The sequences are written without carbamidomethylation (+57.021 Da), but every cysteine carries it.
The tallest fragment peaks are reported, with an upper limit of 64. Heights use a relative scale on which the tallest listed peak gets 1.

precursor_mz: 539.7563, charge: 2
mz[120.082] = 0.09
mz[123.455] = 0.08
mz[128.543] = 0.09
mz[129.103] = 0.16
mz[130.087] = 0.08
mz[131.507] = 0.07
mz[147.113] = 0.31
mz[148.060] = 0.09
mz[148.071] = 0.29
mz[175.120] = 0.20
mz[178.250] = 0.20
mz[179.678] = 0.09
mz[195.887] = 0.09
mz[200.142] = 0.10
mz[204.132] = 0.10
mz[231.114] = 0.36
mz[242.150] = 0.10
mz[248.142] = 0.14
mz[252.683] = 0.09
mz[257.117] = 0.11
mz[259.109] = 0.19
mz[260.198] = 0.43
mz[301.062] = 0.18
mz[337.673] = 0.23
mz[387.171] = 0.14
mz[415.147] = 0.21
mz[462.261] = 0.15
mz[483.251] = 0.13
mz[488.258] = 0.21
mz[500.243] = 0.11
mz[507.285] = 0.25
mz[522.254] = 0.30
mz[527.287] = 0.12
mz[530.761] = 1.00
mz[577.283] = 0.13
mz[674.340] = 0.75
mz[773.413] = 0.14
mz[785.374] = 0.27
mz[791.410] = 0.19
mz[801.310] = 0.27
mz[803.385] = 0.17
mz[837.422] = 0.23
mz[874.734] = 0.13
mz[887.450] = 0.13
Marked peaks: 147.113 (y1 +K), 260.198 (y2 +I), 462.261 (y4 +SD), 577.283 (y5 +D), 674.340 (y6 +P), 337.673 (y6++), 803.385 (y7 +E), 129.103 (y1-H2O), 130.087 (y1-NH3), 785.374 (y7-H2O), 259.109 (b2-NH3), 387.171 (b3-H2O), 801.310 (b7-H2O), 248.142 (a2), 415.147 (internal PDSD), 120.082 (F immonium)
Putative IDs: {"QFEPDSDIK": "99%"}
Mods: none | Molecular formula: C47H71N11O18 | Calculated mass: 1077.4979 Da | Protein's organism: Caenorhabditis elegans | Precursor neutral mass: 1077.498 Da | Order taken from the database: Q1-F2, S6-D7

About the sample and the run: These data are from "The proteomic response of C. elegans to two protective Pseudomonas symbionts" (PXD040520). Source species: Caenorhabditis elegans. The sample: material: whole body; genotype: wild type; treatment: Pseudomonas lurida MYb11; time: 12 h post L4 (young adult); medium: peptone-free medium plates. For digestion, trypsin was used. Data were collected with HCD fragmentation on Orbitrap Fusion Lumos.